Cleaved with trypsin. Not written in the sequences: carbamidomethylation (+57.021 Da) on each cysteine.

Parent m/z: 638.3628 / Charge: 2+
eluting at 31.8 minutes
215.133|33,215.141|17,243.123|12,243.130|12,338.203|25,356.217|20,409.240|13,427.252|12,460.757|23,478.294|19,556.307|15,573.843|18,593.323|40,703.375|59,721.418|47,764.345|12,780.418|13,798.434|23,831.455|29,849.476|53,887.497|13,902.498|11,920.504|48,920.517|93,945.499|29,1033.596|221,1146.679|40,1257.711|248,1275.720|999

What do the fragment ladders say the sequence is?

Precursor m/z 638.3628 at 2+ works out to 1274.711 Da neutral mass.

y ladder (C-terminus first), start = water + proton (19.018):
y(n) 478.294: +459.276 = an unresolved gap
y(n) 593.323: +115.029 = D
y(n) 721.418: +128.095 = K
y(n) 849.476: +128.058 = Q
y(n) 920.517: +71.041 = A
y(n) 1033.596: +113.079 = L/I
y(n) 1146.679: +113.083 = L/I
The whole peptide (MH+) lies 129.04 above the last y ion, matching E

b series (read from the N-terminus; start 1.007, a proton):
b2 243.130: +242.123 = a gap consistent with E + L/I, or K + N
b3 356.217: +113.087 = L/I
b4 427.252: +71.035 = A
b(n) 798.434: +371.182 = an unresolved gap
b(n) 945.499: +147.065 = F
Final b -> MH+ less water: 312.21 = perhaps R + R

These steps get as far as ELLAQKDF{312.21}, leaving the gaps open. L = Leu or Ile.

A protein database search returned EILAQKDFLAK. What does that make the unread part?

LAK accounts for the 312.21 gap (calc. 312.216).
Its calculated mass is 1274.723 Da, and the precursor gives 1274.711.

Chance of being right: 0.99
Peak annotations: 1275.720 precursor | 1033.596 y9 | 920.517 y8 | 849.476 y7 | 721.418 y6 | 593.323 y5 | 1146.679 y10 | 945.499 b8 | 831.455 y7-H2O | 338.203 b3-H2O | 460.757 y8²⁺ | 798.434 b7 | 356.217 b3 | 478.294 y4 | 573.843 y10²⁺ | 215.141 a2 | 556.307 b10-H2O²⁺ | 780.418 b7-H2O | 409.240 b4-H2O | 243.130 b2 | 427.252 b4 | 902.498 y8-H2O